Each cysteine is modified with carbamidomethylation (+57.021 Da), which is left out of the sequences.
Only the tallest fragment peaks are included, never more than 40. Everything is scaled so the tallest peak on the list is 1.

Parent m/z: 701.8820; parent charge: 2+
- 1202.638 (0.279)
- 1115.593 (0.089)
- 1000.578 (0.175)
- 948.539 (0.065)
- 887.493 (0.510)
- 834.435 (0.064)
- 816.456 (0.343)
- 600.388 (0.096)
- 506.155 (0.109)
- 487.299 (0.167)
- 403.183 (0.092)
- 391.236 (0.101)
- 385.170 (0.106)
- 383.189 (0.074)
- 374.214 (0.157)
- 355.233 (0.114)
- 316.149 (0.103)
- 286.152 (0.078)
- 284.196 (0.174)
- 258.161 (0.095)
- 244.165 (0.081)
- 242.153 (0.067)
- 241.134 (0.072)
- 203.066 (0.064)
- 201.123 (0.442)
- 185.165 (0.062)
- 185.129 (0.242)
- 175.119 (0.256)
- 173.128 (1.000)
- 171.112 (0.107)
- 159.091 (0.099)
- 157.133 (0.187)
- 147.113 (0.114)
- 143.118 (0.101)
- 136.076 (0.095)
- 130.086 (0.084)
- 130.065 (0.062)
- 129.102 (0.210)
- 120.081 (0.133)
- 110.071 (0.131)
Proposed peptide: SLSDLADTLLAQR 99%
Modifications: none
Chemical formula: C59H103N17O22
Calculated monoisotopic mass: 1401.7464 Da
Share of listed intensity explained: 65%
Backbone bonds with an ion: 8 of 12
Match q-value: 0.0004
Observed mass: 1401.749 Da
Order taken from the database: S1-L2, S3-D4, D7-T8, A11-Q12
Peaks accounted for: 157.133 -> internal LA-CO; 173.128 -> a2; 175.119 -> y1; 185.129 -> internal LA; 201.123 -> b2; 203.066 -> internal SD; 286.152 -> y2-NH3; 316.149 -> internal LSD; 374.214 -> y3; 385.170 -> b4-H2O; 403.183 -> b4; 487.299 -> y4; 600.388 -> y5; 816.456 -> y7; 887.493 -> y8; 1000.578 -> y9; 1202.638 -> y11

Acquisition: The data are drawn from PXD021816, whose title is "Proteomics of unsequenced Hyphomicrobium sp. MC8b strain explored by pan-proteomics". The biological source of the sample is Hyphomicrobium sp. MC8b. Experimental condition: strain: MC8b; material: cells; medium: mineral minimal medium; time: exponential phase; genome: PRJEB40967. enzyme=trypsin. Recorded on Q Exactive HF.